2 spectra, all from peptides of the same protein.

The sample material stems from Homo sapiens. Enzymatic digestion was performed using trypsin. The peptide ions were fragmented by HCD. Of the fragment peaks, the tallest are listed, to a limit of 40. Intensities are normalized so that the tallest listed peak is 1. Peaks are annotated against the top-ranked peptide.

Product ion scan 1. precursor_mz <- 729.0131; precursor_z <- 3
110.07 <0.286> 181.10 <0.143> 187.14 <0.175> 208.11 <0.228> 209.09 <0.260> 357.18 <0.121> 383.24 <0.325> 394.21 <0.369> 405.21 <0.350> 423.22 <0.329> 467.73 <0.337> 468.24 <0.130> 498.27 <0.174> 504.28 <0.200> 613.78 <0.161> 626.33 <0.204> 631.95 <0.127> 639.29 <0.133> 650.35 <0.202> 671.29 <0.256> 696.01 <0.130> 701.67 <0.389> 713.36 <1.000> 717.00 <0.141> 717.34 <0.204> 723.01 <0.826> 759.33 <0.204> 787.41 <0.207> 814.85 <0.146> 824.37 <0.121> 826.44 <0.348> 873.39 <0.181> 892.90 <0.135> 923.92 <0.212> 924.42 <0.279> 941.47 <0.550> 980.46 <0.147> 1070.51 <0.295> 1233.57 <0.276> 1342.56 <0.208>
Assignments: 383.24 (y3), 498.27 (y4), 626.33 (y5), 713.36 (y6), 357.18 (y6++), 826.44 (y7), 941.47 (y8), 1070.51 (y9), 1233.57 (y10), 759.33 (y12++), 873.39 (y14++), 923.92 (y15++), 980.46 (y16++), 405.21 (y7-NH3++), 814.85 (y13-H2O++), 208.11 (b2-H2O), 209.09 (b2-NH3), 423.22 (b4-NH3), 650.35 (b6-H2O), 787.41 (b7-H2O), 394.21 (b7-H2O++), 467.73 (b8-H2O++), 613.78 (b10-H2O++), 1342.56 (b11-NH3), 671.29 (b11-H2O++), 892.90 (b15-H2O++), 723.01 (p-H2O+++), 110.07 (imm(H)), 924.42 (y15++ 13C)
Candidate peptides:
#1 QPLTVEHM[Oxidation]YEDISQDHVK, probability 0.99

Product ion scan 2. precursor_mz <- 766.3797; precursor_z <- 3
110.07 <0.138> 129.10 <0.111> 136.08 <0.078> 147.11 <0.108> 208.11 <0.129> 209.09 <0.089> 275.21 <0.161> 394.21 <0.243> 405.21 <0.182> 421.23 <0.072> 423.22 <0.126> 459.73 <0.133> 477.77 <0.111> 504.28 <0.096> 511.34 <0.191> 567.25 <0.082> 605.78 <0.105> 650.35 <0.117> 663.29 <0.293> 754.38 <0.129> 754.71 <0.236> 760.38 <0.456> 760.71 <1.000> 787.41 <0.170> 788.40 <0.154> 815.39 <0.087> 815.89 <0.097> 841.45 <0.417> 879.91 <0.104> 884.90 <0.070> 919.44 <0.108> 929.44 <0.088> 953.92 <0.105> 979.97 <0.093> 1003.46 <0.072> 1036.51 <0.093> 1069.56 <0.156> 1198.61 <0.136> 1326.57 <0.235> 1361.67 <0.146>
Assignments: 147.11 (y1), 275.21 (y2), 511.34 (y4), 841.45 (y7), 421.23 (y7++), 477.77 (y8++), 1069.56 (y9), 1198.61 (y10), 1361.67 (y11), 815.39 (y13++), 879.91 (y14++), 929.44 (y15++), 979.97 (y16++), 1036.51 (y17++), 129.10 (y1-H2O), 208.11 (b2-H2O), 209.09 (b2-NH3), 423.22 (b4-NH3), 650.35 (b6-H2O), 787.41 (b7-H2O), 394.21 (b7-H2O++), 919.44 (b8-NH3), 459.73 (b8-H2O++), 605.78 (b10-H2O++), 1326.57 (b11-NH3), 663.29 (b11-H2O++), 884.90 (b15-H2O++), 953.92 (b16-NH3++), 1003.46 (b17-NH3++), 760.38 (p-H2O+++), 760.71 (p-NH3+++), 110.07 (imm(H)), 136.08 (imm(Y)), 815.89 (y13++ 13C)
Candidate peptides:
#1 QPLTVEHMYEDISQDHVKK, probability 0.99

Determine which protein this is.
Ubiquitin-like-conjugating enzyme ATG3 (ATG3, Q9NT62).

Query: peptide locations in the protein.
QPLTVEHMYEDISQDHVK (225-242), QPLTVEHMYEDISQDHVKK (225-243).

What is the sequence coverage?
19 of 314 residues (6%).